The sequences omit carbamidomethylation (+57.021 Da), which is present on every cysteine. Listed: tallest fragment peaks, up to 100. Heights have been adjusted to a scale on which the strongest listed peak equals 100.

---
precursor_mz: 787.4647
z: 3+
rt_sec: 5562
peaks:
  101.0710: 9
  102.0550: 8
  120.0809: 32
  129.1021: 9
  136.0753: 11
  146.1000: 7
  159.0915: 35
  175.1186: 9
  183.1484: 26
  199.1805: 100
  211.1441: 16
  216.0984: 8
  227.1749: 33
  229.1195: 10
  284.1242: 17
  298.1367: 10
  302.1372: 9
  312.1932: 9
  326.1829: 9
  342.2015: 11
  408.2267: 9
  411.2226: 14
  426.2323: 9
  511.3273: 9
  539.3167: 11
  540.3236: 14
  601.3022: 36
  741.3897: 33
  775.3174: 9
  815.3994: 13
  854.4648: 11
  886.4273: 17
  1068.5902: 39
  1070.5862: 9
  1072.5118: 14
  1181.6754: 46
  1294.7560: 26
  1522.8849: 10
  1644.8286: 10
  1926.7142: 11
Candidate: LIDSVPLTNLLLTLLSTSYRK
ID confidence: highly likely, 90%
Calculated monoisotopic mass: 2359.3726 Da
Precursor mass error: -0.2 ppm
Matched intensity: 54%
Bond coverage: 7 of 20
Source protein: E3 ubiquitin-protein ligase UBR4 (Ubr4, A2AN08)
Protein positions: 524-544
Species: Mus musculus
Measured neutral mass: 2359.372 Da
Ions assigned: 741.3897 is y6, 854.4648 is y7, 1068.5902 is y9, 1181.6754 is y10, 1294.7560 is y11, 227.1749 is b2, 342.2015 is b3, 129.1021 is y1-H2O, 411.2226 is b4-H2O, 199.1805 is a2, 183.1484 is int(PL-CO), 211.1441 is int(PL), 426.2323 is int(PLTN), 539.3167 is int(PLTNL), 136.0753 is immonium Y

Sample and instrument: Source organism: Mus musculus. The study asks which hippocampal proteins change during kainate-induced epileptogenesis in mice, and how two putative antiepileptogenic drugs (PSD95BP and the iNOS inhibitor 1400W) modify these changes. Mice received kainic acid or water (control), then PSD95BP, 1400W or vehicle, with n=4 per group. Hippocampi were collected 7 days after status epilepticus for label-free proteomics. Recorded for this sample: strain: C57BL/6J; material: hippocampus; time: 7 days after status epilepticus induction. The peptides come from proteins digested with trypsin. Instrument | Q Exactive.